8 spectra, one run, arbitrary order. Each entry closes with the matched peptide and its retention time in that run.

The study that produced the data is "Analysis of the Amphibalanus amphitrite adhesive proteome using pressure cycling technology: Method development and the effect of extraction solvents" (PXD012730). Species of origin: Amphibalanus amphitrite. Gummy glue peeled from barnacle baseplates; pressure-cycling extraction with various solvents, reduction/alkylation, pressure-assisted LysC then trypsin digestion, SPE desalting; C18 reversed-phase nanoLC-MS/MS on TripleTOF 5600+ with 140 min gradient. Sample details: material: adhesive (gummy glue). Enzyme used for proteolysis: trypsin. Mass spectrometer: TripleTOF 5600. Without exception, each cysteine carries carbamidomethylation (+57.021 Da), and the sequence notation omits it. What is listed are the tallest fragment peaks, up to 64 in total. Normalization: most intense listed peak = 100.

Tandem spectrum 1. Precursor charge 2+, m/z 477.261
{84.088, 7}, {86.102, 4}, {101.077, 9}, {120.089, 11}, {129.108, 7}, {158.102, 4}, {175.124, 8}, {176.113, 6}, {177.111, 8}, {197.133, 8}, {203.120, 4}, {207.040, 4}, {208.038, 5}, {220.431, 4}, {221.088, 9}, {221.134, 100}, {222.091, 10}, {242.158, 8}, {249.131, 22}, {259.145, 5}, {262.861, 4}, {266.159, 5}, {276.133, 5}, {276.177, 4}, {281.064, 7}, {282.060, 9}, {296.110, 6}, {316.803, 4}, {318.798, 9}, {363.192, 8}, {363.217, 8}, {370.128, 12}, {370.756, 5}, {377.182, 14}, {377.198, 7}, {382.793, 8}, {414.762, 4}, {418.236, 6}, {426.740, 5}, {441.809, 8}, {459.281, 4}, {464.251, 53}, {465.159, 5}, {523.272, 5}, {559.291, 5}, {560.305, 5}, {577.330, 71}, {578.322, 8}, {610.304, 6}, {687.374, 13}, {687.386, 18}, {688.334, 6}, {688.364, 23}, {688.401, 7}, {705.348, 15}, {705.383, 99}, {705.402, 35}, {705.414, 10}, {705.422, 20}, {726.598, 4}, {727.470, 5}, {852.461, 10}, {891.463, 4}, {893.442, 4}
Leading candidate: TFQLTSTR 99%
Labelled peaks:
175.124,y1
276.177,y2
363.192,y3
464.251,y4
577.330,y5
705.383,y6
852.461,y7
426.740,y7(2+)
249.131,b2
377.182,b3
259.145,y2-NH3
560.305,y5-NH3
687.374,y6-H2O
688.364,y6-NH3
418.236,y7-NH3(2+)
221.134,a2
276.133,internal FQ
Eluted at 44.0 min

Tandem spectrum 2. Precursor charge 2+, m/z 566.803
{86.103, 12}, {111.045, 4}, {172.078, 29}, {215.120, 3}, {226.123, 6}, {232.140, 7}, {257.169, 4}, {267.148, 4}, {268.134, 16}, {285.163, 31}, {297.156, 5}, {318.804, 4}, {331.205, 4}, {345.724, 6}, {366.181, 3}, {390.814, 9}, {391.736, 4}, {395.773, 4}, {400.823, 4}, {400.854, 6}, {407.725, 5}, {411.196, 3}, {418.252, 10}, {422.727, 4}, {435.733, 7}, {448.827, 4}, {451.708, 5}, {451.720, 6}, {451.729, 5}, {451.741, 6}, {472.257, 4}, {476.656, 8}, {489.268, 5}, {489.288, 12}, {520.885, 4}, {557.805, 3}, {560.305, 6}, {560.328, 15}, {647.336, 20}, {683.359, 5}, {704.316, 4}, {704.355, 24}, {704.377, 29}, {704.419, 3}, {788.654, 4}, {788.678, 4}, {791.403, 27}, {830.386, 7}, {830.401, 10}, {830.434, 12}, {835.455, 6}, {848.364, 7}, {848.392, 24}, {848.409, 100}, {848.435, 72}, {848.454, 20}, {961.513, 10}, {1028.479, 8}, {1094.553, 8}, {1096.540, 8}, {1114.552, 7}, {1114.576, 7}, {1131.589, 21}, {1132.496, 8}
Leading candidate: NGLGSGSAASVGR 99%
Labelled peaks:
232.140,y2
331.205,y3
418.252,y4
489.288,y5
560.305,y6
647.336,y7
704.377,y8
791.403,y9
848.435,y10
961.513,y11
172.078,b2
285.163,b3
215.120,y2-NH3
472.257,y5-NH3
830.401,y10-H2O
267.148,b3-H2O
268.134,b3-NH3
411.196,b5-H2O
257.169,a3
557.805,prec-H2O(2+)
Eluted at 23.4 min

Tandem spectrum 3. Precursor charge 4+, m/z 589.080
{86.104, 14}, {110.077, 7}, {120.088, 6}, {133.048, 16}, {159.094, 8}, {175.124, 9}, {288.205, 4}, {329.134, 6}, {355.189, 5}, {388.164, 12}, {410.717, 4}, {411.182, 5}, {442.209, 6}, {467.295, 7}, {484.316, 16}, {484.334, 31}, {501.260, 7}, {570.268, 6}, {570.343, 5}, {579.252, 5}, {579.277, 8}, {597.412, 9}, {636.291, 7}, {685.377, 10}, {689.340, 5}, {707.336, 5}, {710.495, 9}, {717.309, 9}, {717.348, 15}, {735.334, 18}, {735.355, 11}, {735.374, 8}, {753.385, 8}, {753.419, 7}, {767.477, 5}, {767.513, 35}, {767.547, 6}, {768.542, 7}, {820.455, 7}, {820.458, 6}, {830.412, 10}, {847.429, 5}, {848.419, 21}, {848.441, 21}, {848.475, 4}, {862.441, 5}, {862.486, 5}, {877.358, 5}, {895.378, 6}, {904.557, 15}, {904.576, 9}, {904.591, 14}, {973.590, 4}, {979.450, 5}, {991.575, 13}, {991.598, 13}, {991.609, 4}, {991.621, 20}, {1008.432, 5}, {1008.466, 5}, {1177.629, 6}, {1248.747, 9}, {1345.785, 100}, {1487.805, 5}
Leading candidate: YSHLSFLCPAWSHGLLPVLR 99%
Labelled peaks:
175.124,y1
288.205,y2
484.316,y4
597.412,y5
710.495,y6
767.513,y7
904.576,y8
991.609,y9
1248.747,y11
1345.785,y12
753.419,y13(2+)
388.164,b3
501.260,b4
735.355,b6
848.441,b7
1008.466,b8
689.340,b18(3+)
467.295,y4-NH3
973.590,y9-H2O
1487.805,y13-H2O
570.268,b5-H2O
717.348,b6-H2O
830.412,b7-H2O
329.134,internal CPA
411.182,internal WSH
442.209,internal LCPA
579.277,internal PAWSH
636.291,internal PAWSHG
159.094,immonium W
Eluted at 100.4 min

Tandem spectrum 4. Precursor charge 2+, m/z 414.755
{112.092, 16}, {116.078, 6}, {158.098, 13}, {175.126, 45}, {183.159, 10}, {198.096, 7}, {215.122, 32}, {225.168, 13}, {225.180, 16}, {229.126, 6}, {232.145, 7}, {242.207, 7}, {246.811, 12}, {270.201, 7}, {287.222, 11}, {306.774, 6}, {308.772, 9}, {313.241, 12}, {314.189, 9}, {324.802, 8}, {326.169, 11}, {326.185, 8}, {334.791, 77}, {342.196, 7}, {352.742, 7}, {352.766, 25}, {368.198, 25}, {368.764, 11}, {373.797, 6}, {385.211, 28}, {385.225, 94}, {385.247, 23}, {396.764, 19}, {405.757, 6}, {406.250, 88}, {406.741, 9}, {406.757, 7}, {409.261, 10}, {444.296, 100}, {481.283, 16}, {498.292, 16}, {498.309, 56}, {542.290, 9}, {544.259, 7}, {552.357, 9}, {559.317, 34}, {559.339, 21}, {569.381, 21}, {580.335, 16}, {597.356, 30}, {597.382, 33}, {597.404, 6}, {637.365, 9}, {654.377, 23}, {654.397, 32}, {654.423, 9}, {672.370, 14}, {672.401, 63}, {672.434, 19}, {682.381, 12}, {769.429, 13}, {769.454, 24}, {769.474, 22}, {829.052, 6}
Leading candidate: RLDLVGR 99%
Labelled peaks:
175.126,y1
232.145,y2
444.296,y4
559.317,y5
672.401,y6
270.201,b2
385.225,b3
498.309,b4
597.382,b5
654.397,b6
158.098,y1-NH3
215.122,y2-NH3
314.189,y3-NH3
542.290,y5-NH3
368.198,b3-NH3
481.283,b4-NH3
580.335,b5-NH3
637.365,b6-NH3
242.207,a2
569.381,a5
405.757,prec-H2O(2+)
406.250,prec-NH3(2+)
385.211,internal DLVG
406.757,prec-NH3(2+) isotope
Eluted at 36.5 min

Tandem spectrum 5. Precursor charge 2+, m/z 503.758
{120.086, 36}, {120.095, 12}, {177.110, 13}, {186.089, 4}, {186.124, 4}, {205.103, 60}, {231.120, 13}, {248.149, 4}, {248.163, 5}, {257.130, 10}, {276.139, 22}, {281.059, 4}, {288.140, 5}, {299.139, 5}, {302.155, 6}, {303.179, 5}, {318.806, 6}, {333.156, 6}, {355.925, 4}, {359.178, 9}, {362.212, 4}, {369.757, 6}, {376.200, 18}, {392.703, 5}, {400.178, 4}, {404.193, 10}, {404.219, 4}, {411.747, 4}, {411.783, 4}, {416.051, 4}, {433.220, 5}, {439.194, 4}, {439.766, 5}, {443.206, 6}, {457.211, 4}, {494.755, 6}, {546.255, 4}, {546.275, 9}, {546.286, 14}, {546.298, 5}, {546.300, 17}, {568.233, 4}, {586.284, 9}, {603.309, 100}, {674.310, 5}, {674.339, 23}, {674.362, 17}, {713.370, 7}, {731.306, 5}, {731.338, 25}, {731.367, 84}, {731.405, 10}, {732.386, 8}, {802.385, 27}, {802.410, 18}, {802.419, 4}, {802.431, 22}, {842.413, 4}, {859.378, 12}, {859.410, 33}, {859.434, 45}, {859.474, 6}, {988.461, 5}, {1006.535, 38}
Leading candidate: FGAGAGPSNTK 99%
Labelled peaks:
248.163,y2
362.212,y3
546.286,y5
603.309,y6
302.155,y6(2+)
674.339,y7
731.367,y8
802.410,y9
859.434,y10
205.103,b2
276.139,b3
333.156,b4
404.193,b5
586.284,y6-NH3
713.370,y8-H2O
392.703,y9-H2O(2+)
443.206,b6-H2O
842.413,b10-H2O
248.149,a3
376.200,a5
494.755,prec-H2O(2+)
186.089,internal GAG
299.139,internal PSN
400.178,internal PSNT
Eluted at 16.2 min

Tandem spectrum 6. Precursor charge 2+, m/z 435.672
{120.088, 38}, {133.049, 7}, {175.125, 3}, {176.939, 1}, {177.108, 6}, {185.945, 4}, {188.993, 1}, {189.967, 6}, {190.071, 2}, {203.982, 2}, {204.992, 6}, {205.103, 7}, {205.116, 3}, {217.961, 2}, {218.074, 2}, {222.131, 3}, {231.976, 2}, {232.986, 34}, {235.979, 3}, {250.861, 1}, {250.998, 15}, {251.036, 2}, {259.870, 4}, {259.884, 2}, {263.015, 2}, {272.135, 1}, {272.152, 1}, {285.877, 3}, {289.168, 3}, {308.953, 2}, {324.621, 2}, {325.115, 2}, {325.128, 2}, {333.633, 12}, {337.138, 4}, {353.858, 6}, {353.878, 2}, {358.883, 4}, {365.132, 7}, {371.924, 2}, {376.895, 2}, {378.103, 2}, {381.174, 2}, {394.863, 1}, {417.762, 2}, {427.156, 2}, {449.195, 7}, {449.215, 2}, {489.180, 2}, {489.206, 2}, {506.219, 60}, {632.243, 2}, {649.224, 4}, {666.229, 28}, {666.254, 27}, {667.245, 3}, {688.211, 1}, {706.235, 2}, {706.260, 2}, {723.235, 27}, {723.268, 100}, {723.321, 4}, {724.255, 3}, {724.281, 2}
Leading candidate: FGCGCNR 99%
Labelled peaks:
175.125,y1
289.168,y2
449.195,y3
506.219,y4
666.254,y5
333.633,y5(2+)
723.268,y6
205.103,b2
365.132,b3
272.135,y2-NH3
489.180,y4-NH3
649.224,y5-NH3
325.115,y5-NH3(2+)
706.235,y6-NH3
177.108,a2
337.138,a3
427.156,prec-NH3(2+)
667.245,y5 isotope
724.281,y6 isotope
Eluted at 14.7 min

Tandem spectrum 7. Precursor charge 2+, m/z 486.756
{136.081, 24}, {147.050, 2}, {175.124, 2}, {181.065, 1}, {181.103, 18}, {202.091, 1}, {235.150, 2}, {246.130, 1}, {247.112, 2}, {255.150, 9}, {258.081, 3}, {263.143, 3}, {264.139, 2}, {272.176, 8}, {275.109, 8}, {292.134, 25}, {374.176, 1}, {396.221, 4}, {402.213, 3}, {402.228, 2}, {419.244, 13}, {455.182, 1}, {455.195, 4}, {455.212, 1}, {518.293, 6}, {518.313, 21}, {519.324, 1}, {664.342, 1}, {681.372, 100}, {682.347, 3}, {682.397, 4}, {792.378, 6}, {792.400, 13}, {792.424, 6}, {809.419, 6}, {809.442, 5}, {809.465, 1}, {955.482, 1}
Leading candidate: YQYVFPR 99%
Labelled peaks:
175.124,y1
272.176,y2
419.244,y3
518.313,y4
681.372,y5
809.419,y6
292.134,b2
455.195,b3
255.150,y2-NH3
402.213,y3-NH3
664.342,y5-NH3
792.400,y6-NH3
275.109,b2-NH3
136.081,a1
264.139,a2
235.150,internal YV-CO
263.143,internal YV
519.324,y4 isotope
Eluted at 58.0 min

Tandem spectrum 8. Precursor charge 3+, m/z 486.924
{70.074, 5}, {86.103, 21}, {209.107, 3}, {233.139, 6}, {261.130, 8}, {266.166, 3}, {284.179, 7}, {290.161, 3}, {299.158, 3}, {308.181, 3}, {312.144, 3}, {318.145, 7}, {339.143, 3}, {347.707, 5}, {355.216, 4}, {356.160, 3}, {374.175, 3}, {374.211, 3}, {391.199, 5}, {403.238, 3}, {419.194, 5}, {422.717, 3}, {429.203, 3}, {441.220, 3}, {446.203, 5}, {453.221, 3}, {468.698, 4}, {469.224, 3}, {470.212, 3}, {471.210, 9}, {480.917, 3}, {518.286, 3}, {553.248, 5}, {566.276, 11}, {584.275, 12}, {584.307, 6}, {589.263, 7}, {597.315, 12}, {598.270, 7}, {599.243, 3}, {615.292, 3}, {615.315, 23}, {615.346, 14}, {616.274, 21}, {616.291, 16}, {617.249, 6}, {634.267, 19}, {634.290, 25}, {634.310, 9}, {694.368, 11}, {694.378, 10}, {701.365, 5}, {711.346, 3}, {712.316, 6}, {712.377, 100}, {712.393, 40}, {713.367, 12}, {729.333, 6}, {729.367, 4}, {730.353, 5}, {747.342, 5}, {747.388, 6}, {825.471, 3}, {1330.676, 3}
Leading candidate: QSTGPYIPPYAHK 99%
Labelled peaks:
284.179,y2
355.216,y3
518.286,y4
615.315,y5
308.181,y5(2+)
712.377,y6
825.471,y7
1330.676,y12
374.175,b4
471.210,b5
634.290,b6
747.388,b7
266.166,y2-H2O
356.160,b4-H2O
453.221,b5-H2O
616.274,b6-H2O
617.249,b6-NH3
729.367,b7-H2O
730.353,b7-NH3
480.917,prec-H2O(3+)
209.107,internal AH
261.130,internal PY
318.145,internal GPY
374.211,internal PYI
419.194,internal TGPY
469.224,internal PYAH
566.276,internal PPYAH
Eluted at 42.5 min